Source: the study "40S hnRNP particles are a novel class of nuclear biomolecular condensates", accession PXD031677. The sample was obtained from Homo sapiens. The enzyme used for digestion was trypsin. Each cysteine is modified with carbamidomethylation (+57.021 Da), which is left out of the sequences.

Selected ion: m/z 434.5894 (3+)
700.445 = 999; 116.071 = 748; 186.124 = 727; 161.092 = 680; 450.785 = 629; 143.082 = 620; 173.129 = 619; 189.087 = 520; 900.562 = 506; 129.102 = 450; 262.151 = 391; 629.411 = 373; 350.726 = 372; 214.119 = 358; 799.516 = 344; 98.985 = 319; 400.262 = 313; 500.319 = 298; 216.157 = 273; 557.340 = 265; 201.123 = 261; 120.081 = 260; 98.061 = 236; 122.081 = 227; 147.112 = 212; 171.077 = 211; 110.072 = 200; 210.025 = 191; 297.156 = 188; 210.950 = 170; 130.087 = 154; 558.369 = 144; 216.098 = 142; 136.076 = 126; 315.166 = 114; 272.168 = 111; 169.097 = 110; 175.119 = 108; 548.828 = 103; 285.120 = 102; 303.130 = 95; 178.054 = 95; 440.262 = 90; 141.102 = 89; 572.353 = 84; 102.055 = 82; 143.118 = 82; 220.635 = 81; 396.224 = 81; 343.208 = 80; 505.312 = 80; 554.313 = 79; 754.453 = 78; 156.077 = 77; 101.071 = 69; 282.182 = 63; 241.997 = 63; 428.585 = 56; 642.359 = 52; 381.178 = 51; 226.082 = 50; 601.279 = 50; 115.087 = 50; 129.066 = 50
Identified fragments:
115.087	internal AA-CO
129.102	y1-H2O
130.087	y1-NH3
143.082	internal AA
147.112	y1
161.092	a2
171.077	b2-H2O
173.129	internal VT-CO
186.124	internal NV-CO
189.087	b2
201.123	internal VT
214.119	internal NV
216.098	internal TN
285.120	b3-H2O
297.156	internal TNV-H2O
303.130	b3
315.166	internal TNV
350.726	y7^2+
400.262	y8^2+
428.585	p-H2O^3+
450.785	y9^2+
500.319	y10^2+
548.828	y11-NH3^2+
557.340	y11^2+
558.369	y5
629.411	y6
700.445	y7
799.516	y8
900.562	y9
Top hit: STNVTVAAAR[+14.0157]GIK [probable]
Mods: methylation on R10
Formula: C55H100N18O18
Mass error: +0.1 ppm
Intensity explained: 66%
Source protein: DBIRD complex subunit ZNF326 (ZNF326, Q5BKZ1)
Protein's organism: Homo sapiens